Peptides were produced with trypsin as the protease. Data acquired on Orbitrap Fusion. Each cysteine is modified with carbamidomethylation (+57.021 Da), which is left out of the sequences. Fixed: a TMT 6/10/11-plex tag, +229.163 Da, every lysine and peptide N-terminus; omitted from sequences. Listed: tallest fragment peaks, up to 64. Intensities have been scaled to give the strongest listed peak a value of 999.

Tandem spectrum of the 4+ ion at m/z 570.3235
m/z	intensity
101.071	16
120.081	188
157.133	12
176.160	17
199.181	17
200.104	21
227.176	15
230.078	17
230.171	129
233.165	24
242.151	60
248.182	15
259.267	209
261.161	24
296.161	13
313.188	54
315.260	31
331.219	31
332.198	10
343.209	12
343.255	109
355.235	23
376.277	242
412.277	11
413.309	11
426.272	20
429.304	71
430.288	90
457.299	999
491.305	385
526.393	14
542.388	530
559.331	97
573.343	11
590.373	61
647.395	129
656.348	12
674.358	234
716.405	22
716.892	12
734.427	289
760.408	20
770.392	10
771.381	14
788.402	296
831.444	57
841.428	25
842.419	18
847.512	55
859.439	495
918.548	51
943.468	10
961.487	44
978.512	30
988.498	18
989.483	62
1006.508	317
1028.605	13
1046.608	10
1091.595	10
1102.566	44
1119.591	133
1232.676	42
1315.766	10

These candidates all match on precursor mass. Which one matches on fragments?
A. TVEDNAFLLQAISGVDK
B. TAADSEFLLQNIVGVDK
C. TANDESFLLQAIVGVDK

The answer is A, TVEDNAFLLQAISGVDK.

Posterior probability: 0.99
Labelled peaks: 859.439 = b6, 491.305 = y2, 1006.508 = b7, 788.402 = b5, 734.427 = y5, 376.277 = y1, 674.358 = b4, 120.081 = Imm-F, 1119.591 = b8, 230.171 = intact tag, 647.395 = y4, 559.331 = b3, 430.288 = b2, 989.483 = b7-NH3, 590.373 = y3, 242.151 = int. LQ, 831.444 = a6, 847.512 = y6, 313.188 = int. LQA, 918.548 = y7, 1102.566 = b8-NH3, 1232.676 = b9, 331.219 = b1, 978.512 = a7, 841.428 = b6-H2O, 233.165 = int. FL-CO, 261.161 = int. FL, 355.235 = int. LLQ, 200.104 = int. QA, 760.408 = a5, 426.272 = int. LLQA, 842.419 = b6-NH3, 988.498 = b7-H2O, 230.078 = int. DN, 199.181 = int. LL-CO, 101.071 = Imm-Q, 227.176 = int. LL, 771.381 = b5-NH3, 1028.605 = y8-H2O, 656.348 = b4-H2O, 412.277 = b2-H2O, 573.343 = y3-NH3, 1046.608 = y8, 1091.595 = a8, 332.198 = int. AFL, 770.392 = b5-H2O